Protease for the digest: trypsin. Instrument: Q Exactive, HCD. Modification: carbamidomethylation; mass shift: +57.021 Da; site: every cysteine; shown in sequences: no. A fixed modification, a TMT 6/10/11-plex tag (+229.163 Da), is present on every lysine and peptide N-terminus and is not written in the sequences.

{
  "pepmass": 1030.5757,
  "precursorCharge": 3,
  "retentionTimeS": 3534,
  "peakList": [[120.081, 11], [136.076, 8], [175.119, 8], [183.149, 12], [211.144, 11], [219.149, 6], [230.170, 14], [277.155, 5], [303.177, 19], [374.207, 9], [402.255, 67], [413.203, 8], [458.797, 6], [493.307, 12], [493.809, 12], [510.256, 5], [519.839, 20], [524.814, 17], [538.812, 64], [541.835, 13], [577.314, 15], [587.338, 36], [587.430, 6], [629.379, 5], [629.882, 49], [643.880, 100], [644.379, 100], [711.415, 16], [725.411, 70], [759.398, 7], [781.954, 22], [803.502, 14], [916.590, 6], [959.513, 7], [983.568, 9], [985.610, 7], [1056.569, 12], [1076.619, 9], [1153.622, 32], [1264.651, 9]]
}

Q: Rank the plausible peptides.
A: KTDLCPIYIFVQPPSLDVLEQR
Probability: 0.99

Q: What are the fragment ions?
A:
* 175.12 = y1
* 303.18 = y2
* 759.40 = y6
* 959.51 = y8
* 1056.57 = y9
* 1153.62 = y10
* 577.31 = y10++
* 587.43 = b1
* 803.50 = b3
* 402.26 = b3++
* 916.59 = b4
* 458.80 = b4++
* 1076.62 = b5
* 538.81 = b5++
* 587.34 = b6++
* 643.88 = b7++
* 725.41 = b8++
* 781.95 = b9++
* 1264.65 = y11-NH3
* 183.15 = internal PI-CO
* 211.14 = internal PI
* 277.16 = internal IY
* 374.21 = internal PIY
* 413.20 = internal PSLD
* 510.26 = internal PPSLD
* 120.08 = imm. F
* 136.08 = imm. Y
* 230.17 = cleaved tag
* 644.38 = b7++ iso1

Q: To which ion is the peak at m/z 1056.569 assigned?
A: m/z 1056.569 is labelled y9, which refers to the last 9 residues (PSLDVLEQR), charge 1+.

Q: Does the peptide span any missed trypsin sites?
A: 1 skipped, after K1.

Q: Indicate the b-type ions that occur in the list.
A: b1, b3, b4, b5, b6, b7, b8 and b9.

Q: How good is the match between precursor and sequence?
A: That is an error of +0.5 ppm, since the calculated m/z is 1030.5752.